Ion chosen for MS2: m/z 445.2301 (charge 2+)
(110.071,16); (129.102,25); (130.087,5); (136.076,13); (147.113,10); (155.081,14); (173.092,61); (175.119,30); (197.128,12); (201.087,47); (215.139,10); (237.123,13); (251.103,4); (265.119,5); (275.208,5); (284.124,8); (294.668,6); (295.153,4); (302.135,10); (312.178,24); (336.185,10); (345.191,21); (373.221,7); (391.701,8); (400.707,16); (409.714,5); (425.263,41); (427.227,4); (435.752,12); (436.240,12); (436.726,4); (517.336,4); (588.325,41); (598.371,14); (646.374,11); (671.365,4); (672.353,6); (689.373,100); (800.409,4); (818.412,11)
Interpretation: AETYLHR - confident
Mods: none
Precursor mass error: +0.3 ppm
Explained intensity: 75%
Bonds covered: 6 of 6
Explained peaks: y5 (689.373); a2 (173.092); b2 (201.087); y3 (425.263); y4 (588.325); y1 (175.119); y2 (312.178); y5++ (345.191); imm(H) (110.071); y6-H2O++ (400.707); int TY-CO (237.123); imm(Y) (136.076); y6 (818.412); y5-H2O++ (336.185); b3 (302.135); b3-H2O (284.124); y4++ (294.668); y5-NH3 (672.353); y6++ (409.714); int TY (265.119); y2-NH3 (295.153); y6-H2O (800.409); y5-H2O (671.365)

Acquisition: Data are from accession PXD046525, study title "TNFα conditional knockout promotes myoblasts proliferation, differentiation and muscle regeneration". This sample is of Mus musculus origin. Recorded for this sample: material: primary myoblasts; genotype: floxed control (Tnf flox); time: 2 days differentiation; extract: cytoplasmic protein fraction. Peptides were produced with trypsin as the protease. Spectra from Orbitrap Exploris 480, fragmentation method HCD.